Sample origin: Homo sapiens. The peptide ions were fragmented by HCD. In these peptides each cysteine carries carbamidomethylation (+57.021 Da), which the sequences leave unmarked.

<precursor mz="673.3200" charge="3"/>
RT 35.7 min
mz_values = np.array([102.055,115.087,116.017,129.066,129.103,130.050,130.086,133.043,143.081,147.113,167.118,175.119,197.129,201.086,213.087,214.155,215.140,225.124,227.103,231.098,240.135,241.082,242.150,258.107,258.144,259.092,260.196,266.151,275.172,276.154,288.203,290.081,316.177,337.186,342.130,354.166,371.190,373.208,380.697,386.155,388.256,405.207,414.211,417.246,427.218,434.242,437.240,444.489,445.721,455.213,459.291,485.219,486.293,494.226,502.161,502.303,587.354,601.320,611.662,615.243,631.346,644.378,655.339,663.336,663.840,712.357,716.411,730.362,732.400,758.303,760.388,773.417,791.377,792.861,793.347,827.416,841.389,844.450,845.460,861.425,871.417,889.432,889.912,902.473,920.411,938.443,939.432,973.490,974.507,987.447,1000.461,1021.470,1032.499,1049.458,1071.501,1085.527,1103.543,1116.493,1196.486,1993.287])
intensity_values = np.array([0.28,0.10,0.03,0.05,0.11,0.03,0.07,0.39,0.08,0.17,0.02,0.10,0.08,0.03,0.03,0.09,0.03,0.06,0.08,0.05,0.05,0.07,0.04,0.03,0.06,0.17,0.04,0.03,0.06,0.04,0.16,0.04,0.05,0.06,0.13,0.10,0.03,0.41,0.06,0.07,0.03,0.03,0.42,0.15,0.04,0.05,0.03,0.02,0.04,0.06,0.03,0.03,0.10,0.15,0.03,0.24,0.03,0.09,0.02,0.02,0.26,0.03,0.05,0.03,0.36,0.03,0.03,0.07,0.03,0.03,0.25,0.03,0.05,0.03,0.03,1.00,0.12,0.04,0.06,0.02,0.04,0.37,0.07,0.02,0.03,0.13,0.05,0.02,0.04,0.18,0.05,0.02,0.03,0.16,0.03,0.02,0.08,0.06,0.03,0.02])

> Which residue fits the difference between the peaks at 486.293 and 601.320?
The residue matching the gap of 115.027 is aspartate (D), residue mass 115.027.

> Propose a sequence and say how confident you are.
1) AAPPPPIEEECPEDLPEK (0.99)

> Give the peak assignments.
[(147.113, "y1"), (276.154, "y2"), (373.208, "y3"), (486.293, "y4"), (601.320, "y5"), (730.362, "y6"), (827.416, "y7"), (414.211, "y7(2+)"), (987.447, "y8"), (494.226, "y8(2+)"), (1116.493, "y9"), (792.861, "y13(2+)"), (841.389, "y14(2+)"), (889.912, "y15(2+)"), (938.443, "y16(2+)"), (143.081, "b2"), (240.135, "b3"), (337.186, "b4"), (434.242, "b5"), (644.378, "b7"), (773.417, "b8"), (129.103, "y1-18"), (130.086, "y1-17"), (258.144, "y2-18"), (712.357, "y6-18"), (405.207, "y7-18(2+)"), (485.219, "y8-18(2+)"), (115.087, "a2"), (227.103, "int(PE)"), (231.098, "int(EE-28)"), (241.082, "int(EE-18)"), (259.092, "int(EE)"), (266.151, "int(APP)"), (290.081, "int(EC)"), (342.130, "int(PED)"), (437.240, "int(PPIE)"), (455.213, "int(PEDL)"), (502.161, "int(CPED)"), (502.303, "int(PPPPI)"), (631.346, "int(PPPPIE)"), (663.336, "int(PPPIEE)"), (758.303, "int(PIEEEC)"), (102.055, "imm. E"), (133.043, "imm. C(cam)")]